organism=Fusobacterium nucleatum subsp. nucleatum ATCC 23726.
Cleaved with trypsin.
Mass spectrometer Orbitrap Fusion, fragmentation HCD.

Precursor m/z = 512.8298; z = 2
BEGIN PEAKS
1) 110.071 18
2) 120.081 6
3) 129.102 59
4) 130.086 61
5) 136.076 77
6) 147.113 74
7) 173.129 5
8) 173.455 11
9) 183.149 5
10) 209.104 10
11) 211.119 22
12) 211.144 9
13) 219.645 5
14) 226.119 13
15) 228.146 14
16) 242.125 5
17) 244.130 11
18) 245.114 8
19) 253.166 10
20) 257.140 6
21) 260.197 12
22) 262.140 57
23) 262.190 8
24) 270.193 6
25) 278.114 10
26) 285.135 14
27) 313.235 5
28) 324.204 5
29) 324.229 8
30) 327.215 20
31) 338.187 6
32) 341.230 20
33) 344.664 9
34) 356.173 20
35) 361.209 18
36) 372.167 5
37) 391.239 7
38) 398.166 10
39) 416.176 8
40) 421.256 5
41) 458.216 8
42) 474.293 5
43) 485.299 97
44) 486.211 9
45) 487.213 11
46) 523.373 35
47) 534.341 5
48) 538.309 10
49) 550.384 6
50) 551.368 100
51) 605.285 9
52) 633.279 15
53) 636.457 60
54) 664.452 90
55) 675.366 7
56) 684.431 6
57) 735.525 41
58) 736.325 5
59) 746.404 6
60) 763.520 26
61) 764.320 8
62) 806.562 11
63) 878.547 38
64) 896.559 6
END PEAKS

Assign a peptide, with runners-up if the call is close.
ARIPIIVDK
Certainty: confident
Alternatives: none in contention

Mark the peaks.
147.113: y1, 262.140: y2, 361.209: y3, 474.293: y4, 684.431: y6, 228.146: b2, 341.230: b3, 219.645: b4++, 551.368: b5, 664.452: b6, 763.520: b7, 878.547: b8, 129.102: y1-H2O, 130.086: y1-NH3, 244.130: y2-H2O, 245.114: y2-NH3, 211.119: b2-NH3, 324.204: b3-NH3, 421.256: b4-NH3, 534.341: b5-NH3, 313.235: a3, 523.373: a5, 636.457: a6, 735.525: a7, 183.149: internal IP-CO, 211.144: internal IP, 270.193: internal RI, 324.229: internal IPI
Another precursor seems to contribute: GGYAHFMIK (2+, m/z 512.26): 260.197: y2, 278.114: b3, 391.239: y3, 486.211: b5, 538.309: y4, 633.279: b6, 675.366: y5, 746.404: y6, 764.320: b7